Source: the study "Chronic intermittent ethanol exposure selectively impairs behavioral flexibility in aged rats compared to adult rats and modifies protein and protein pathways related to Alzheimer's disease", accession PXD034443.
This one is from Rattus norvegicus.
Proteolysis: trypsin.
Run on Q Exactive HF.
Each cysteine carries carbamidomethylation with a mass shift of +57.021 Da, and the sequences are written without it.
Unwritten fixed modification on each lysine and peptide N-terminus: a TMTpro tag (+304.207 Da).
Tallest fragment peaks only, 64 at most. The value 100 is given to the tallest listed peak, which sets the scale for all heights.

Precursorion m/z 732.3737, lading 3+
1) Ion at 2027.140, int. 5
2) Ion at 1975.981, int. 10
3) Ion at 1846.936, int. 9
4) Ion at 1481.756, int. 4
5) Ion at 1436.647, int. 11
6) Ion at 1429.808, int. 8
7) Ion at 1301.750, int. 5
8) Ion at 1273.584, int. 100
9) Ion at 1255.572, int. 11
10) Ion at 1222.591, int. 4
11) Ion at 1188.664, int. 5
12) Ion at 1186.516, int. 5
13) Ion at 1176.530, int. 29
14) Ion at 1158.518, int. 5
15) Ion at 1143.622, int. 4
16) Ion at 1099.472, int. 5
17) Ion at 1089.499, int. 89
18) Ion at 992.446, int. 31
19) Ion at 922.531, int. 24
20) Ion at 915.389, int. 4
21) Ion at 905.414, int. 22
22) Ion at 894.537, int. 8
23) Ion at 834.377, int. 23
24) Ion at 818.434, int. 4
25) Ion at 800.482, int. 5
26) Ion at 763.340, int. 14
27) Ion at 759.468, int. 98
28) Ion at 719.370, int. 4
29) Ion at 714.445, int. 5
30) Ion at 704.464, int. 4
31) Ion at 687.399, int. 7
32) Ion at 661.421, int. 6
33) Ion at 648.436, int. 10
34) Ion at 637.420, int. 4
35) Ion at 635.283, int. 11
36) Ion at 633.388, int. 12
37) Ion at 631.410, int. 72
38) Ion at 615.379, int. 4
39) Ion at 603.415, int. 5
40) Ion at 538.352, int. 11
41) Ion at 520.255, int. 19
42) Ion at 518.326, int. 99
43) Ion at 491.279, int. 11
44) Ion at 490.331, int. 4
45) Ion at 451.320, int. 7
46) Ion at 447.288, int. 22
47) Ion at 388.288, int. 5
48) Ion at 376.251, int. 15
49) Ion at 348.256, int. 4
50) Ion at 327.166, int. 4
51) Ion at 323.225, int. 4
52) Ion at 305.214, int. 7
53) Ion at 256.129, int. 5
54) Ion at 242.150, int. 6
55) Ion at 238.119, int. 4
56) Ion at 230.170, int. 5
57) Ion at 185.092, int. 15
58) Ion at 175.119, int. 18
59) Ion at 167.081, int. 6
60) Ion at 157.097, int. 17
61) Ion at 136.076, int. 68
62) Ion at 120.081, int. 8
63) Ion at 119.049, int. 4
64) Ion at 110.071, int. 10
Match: AAALQYPSPSAAQDMVDR
Match probability: 99%
Modified residues: only the fixed ones
Molecular formula: C88[13C]7H152N24[15N]2O31S
Precursor mass error: -0.9 ppm
Share of listed intensity explained: 81%
Cleavages seen: 15 of 17
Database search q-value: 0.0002
Protein's organism: Rattus norvegicus
Labelled peaks:
136.076  immonium Y
157.097  internal PS-CO
167.081  internal PS-H2O
175.119  y1
185.092  internal PS
238.119  internal PSA-H2O
242.150  internal LQ
256.129  internal PSA
305.214  cleaved tag
327.166  internal PSAA
348.256  a1
376.251  b1
447.288  b2
490.331  a3
518.326  b3
520.255  y4
603.415  a4
631.410  b4
635.283  y5
759.468  b5
763.340  y6
834.377  y7
894.537  a6
905.414  y8
922.531  b6
992.446  y9
1089.499  y10
1158.518  y11-H2O
1176.530  y11
1255.572  y12-H2O
1273.584  y12
1436.647  y13